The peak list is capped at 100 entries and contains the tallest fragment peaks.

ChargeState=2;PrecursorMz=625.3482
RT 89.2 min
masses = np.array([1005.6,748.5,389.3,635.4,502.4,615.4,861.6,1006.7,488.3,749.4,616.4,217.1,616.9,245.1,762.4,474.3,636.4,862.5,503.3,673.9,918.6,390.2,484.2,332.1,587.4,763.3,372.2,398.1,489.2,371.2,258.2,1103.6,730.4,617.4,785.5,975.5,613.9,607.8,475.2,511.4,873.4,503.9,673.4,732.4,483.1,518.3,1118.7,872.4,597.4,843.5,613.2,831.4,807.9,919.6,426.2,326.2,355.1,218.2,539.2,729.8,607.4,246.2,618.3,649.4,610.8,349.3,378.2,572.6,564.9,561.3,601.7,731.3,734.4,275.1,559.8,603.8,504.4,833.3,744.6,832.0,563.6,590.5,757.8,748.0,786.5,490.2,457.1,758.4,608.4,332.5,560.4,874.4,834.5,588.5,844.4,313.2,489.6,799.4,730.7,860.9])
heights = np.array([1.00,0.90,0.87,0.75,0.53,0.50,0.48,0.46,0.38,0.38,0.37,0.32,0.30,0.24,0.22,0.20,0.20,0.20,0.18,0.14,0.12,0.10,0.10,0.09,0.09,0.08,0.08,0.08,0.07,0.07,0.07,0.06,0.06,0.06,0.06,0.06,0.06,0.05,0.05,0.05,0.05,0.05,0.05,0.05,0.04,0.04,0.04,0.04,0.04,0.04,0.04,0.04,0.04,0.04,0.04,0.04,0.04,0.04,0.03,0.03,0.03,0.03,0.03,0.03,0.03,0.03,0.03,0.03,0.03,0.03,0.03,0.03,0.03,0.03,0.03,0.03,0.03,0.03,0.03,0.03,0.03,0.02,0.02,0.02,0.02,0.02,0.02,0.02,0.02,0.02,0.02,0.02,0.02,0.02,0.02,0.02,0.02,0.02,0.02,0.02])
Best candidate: MISGILFVNQK
ID confidence: 99%
Other candidates: none
Modifications: none
Molecular formula: C57H96N14O15S
Monoisotopic mass: 1248.6900 Da
Precursor error: -6.5 ppm
Share of listed intensity explained: 73%
Cleavages seen: 9 of 10
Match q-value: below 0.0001
Protein: MHD domain-containing protein (AB1Y20_016613, A0AB34IAB7)
Protein's organism: Prymnesium parvum
Neutral mass: 1248.682 Da
Assignments:
- a2, 217.1
- b2, 245.1
- y2-NH3, 258.2
- y2, 275.1
- b3, 332.1
- y3 or b4, 389.3
- a5, 474.3
- b5-H2O, 484.2
- y4, 488.3
- y4 isotope, 489.2
- b5, 502.4
- b5 isotope, 503.3
- a6, 587.4
- b6-H2O, 597.4
- b6, 615.4
- y5, 635.4
- y5 isotope, 636.4
- b7-H2O, 744.6
- y6, 748.5
- y6 isotope, 749.4
- b7, 762.4
- b7 isotope, 763.3
- y7, 861.6
- y7 isotope, 862.5
- y8, 918.6
- y8 isotope, 919.6
- b9, 975.5
- y9, 1005.6
- y9 isotope, 1006.7
- b10, 1103.6
- y10, 1118.7

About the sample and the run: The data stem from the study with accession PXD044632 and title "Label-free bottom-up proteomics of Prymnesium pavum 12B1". This one is from Prymnesium parvum. Experimental condition: strain: 12B1; material: lyophilized cell pellet; extract: tryptic peptides (urea/SDS lysate). Peptides were generated by digestion with trypsin. Fragment spectra were generated by CID and measured on Orbitrap Fusion. Fragment tolerance: 0.5 m/z.